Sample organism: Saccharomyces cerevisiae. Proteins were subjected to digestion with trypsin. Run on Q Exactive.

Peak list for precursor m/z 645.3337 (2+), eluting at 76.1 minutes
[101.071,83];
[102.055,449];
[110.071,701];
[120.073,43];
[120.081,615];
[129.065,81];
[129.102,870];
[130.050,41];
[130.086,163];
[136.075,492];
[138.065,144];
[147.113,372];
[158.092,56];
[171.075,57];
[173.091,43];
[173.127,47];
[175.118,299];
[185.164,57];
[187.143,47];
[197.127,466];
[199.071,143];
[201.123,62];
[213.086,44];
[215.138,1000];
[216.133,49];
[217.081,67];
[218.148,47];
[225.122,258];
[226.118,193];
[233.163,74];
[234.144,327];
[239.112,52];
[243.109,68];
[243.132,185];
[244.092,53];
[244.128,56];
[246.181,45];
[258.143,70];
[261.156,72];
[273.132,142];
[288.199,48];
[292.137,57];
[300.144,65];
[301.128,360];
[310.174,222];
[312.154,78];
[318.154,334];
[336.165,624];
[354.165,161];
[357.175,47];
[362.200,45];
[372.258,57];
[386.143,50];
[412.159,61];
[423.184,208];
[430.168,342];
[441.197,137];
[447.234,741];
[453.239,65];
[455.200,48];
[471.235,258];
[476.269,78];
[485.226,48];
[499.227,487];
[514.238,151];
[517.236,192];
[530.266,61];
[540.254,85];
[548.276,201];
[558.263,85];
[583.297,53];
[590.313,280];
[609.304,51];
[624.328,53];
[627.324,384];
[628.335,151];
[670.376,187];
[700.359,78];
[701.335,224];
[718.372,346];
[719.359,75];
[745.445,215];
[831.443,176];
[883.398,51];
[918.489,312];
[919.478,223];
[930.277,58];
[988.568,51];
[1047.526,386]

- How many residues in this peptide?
  It has 11 residues.

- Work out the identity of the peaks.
  Imm-Q = 101.071; a1 = 102.055; y1-H2O = 129.102; y1-NH3 = 130.086; y1 = 147.113; a2 = 215.138; y2-H2O = 216.133; b2-H2O = 225.122; y2 = 234.144; b2 = 243.132; b3-H2O = 354.165; int NEI = 357.175; b4-H2O = 441.197; y4 = 476.269; y5 = 590.313; b6 = 700.359; y6-NH3 = 701.335; y6 = 718.372; y7 = 831.443; y8 = 918.489; y9 = 1047.526

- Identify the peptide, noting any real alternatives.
  1. EIESLQNEISK, 99%

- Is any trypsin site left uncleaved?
  There are none.

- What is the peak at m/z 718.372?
  The peak at m/z 718.372 is assigned to y6, which represents the last 6 residues (QNEISK), charge 1+.

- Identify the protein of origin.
  Uncharacterized protein YEL043W (YEL043W, P32618), residues 350 to 360.

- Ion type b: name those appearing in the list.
  b2 and b6.